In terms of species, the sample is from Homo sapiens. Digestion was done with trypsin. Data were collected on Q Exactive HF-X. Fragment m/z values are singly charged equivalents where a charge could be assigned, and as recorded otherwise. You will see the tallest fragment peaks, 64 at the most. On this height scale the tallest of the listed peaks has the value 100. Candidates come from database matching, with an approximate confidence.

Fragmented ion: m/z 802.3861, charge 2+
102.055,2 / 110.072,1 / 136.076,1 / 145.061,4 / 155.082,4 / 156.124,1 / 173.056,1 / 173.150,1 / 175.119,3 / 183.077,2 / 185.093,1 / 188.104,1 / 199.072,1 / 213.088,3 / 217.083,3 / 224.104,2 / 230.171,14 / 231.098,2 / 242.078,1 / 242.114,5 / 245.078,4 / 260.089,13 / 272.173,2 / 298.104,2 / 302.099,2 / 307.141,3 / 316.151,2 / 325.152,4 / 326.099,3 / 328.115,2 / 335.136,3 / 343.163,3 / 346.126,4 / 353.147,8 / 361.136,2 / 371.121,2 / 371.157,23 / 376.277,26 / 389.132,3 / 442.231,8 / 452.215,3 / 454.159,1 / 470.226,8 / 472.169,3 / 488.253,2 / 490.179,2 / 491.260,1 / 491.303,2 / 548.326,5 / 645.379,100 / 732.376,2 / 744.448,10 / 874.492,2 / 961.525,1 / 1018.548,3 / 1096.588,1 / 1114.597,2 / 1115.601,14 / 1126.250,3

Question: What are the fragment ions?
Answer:
376.277: y1 +K(tmt)
491.303: y2 +D
548.326: y3 +G
645.379: y4 +P
744.448: y5 +V
1114.597: y9
145.061: b2 +SG
260.089: b3 +D
389.132: b4 +E
490.179: b5 +T
1096.588: y9-18
242.078: b3-18
371.121: b4-18
472.169: b5-18
361.136: a4
155.082: PG internal
173.056: GD internal
199.072: SE-18 internal
213.088: ET-18 internal
217.083: SE internal
224.104: PGS-18 internal
231.098: ET internal
242.114: PGS internal
245.078: DE internal
302.099: GDE internal
316.151: SEV internal
328.115: DET-18 internal
343.163: TPGS internal
346.126: DET internal
371.157: PGSE internal
470.226: PGSEV internal
102.055: immonium E
230.171: intact tag

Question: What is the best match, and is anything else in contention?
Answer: SGDETPGSEVPGDK(tmt)
Estimated confidence: secure, 99%

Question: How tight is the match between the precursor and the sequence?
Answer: 0.0 ppm, based on a calculated m/z of 802.3861.